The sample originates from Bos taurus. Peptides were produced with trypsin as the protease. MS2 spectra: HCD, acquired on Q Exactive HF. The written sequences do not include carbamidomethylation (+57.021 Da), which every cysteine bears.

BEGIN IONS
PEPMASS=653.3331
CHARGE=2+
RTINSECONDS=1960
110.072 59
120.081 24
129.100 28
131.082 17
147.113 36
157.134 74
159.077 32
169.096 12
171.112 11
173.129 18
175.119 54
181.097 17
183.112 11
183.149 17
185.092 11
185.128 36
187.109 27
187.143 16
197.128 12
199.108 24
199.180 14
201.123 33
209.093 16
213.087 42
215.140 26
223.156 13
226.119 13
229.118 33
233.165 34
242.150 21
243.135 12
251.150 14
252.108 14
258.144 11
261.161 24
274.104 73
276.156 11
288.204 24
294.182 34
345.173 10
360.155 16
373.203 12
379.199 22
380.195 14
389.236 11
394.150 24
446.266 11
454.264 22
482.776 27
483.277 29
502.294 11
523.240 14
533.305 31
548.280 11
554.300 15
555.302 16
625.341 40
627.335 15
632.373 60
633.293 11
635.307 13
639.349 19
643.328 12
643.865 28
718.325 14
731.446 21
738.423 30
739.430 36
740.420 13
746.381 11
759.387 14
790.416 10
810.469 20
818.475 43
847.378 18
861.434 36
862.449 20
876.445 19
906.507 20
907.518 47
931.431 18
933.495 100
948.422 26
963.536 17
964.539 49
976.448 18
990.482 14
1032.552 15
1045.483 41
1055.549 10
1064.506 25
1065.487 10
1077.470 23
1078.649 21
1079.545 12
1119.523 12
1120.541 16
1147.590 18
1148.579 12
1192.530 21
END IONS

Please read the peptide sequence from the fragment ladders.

The precursor is at m/z 653.3331, its charge is 2+, and its neutral mass is 1304.652 Da.

Take water plus a proton (19.018) as the start and read the y series from the C-terminus:
y1 175.119: +156.101 = R
y2 288.204: +113.085 = L/I
y4 446.266: +158.062 = a mass that would fit A + S, or G + T
y5 533.305: +87.039 = S
y6 632.373: +99.068 = V
y7 731.446: +99.073 = V
y8 818.475: +87.029 = S
y9 933.495: +115.020 = D
y11 1147.590: +214.095 = a mass that would fit D + V
Difference between MH+ and the last y ion: 158.07 = a mass that would fit A + S, or G + T

b series from the N-terminal end, starting value H+ (1.007):
b2 159.077: +158.070 = a mass that would fit A + S, or G + T
b3 274.104: +115.027 = D

Given the precursor mass, the b ion at 274.104 and the y ion at 933.495 break bonds that are 99.07 apart: V

These singly charged ions give only part of the sequence: [158.070 Da]DVDSVVS[158.062 Da]LR. Read L as L or I.

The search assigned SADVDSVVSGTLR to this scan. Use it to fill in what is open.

- SA: calculated 158.069, observed 158.070
- GT: calculated 158.069, observed 158.062
The peptide's calculated mass is 1304.657 Da.

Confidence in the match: almost certain
Annotated peaks:
131.08 → a2
159.08 → b2
175.12 → y1
274.10 → b3
288.20 → y2
446.27 → y4
533.31 → y5
632.37 → y6
731.45 → y7
818.48 → y8
933.50 → y9
1147.59 → y11